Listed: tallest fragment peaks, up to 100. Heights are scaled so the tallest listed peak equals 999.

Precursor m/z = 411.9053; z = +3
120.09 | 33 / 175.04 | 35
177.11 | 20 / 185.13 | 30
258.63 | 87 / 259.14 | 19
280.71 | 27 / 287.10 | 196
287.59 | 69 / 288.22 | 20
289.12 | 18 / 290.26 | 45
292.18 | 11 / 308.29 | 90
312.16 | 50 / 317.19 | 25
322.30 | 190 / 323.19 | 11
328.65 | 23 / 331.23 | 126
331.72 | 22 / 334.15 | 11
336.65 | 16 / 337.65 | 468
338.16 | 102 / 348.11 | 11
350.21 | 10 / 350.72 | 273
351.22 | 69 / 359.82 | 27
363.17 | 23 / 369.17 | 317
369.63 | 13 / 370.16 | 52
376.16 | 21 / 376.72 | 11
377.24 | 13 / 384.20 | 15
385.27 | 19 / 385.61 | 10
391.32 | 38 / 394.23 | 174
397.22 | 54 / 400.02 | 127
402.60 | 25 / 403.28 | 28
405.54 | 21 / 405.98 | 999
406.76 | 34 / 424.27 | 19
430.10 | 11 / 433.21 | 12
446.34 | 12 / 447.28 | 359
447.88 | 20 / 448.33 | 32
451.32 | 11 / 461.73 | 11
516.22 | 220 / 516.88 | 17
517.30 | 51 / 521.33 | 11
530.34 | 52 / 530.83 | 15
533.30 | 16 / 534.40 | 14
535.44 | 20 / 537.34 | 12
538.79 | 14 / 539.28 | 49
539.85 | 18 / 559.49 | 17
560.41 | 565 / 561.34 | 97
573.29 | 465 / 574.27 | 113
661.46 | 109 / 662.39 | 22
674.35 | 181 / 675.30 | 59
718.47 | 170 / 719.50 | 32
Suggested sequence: (tmtpro)-LAAGGHTFR
Match confidence: 0.35
Also possible: (tmtpro)-AALHGFSAR 0.25
More than one sequence is compatible with the scan.
Precursor neutral mass: 1232.694 Da
Annotation (top candidate): 120.09 F immonium, 175.04 y1, 322.30 y2, 337.65 y6(2+) or b5(2+), 530.34 b8(2+), 560.41 b3 or y4, 674.35 y6 or b5

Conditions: Biological source: Streptomyces formicae. Sample details: material: whole-cell biomass; medium: SFM agar; time: 5 days growth. Proteins were digested with trypsin. Instrument: Orbitrap Eclipse (fragmentation by CID). Fragment m/z values are accurate only to about 0.5.